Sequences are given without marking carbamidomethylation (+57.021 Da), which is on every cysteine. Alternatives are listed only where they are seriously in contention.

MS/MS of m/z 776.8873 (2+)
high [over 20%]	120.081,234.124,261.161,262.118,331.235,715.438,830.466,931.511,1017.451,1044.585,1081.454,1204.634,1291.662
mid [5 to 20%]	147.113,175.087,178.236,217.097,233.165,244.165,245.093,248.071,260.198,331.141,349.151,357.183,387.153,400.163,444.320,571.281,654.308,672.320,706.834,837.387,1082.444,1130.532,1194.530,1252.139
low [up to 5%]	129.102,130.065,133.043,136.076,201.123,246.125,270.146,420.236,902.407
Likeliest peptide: NFSCLTN[Deamidated]GDVIAIK (near certain)
PTMs: deamidation on N7 | Molecular formula: C67H109N17O23S | Monoisotopic mass: 1551.7603 Da | Share of listed intensity explained: 70% | Organism: Trichoplusia ni
Peak identities: y(9)+ 931.511, a(2)+ 234.124, y(8)+ 830.466, b(2)+ 262.118, y(12)+ 1291.662, imm. F 120.081, y(10)+ 1044.585, y(11)+ 1204.634, y(7)+ 715.438, y(3)+ 331.235, internal-SC 248.071, b(3)-H2O+ 331.141, y(4)+ 444.320, y(1)+ 147.113, b(2)-NH3+ 245.093, b(3)+ 349.151, internal-N[Deamidated]GDV 387.153, y(2)+ 260.198, imm. C(cam) 133.043, y(1)-H2O+ 129.102

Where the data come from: The study covers Spodoptera frugiperda and Trichoplusia ni. The sample: strain: High Five; material: cells; extract: tryptic peptides, high pH reversed-phase prefractionated; method: MaxQuant Andromeda peak list, HCD FTMS. The digestion used trypsin. These are deconvoluted peaks, so an ion of higher charge, the precursor included, can appear at its 1+ m/z.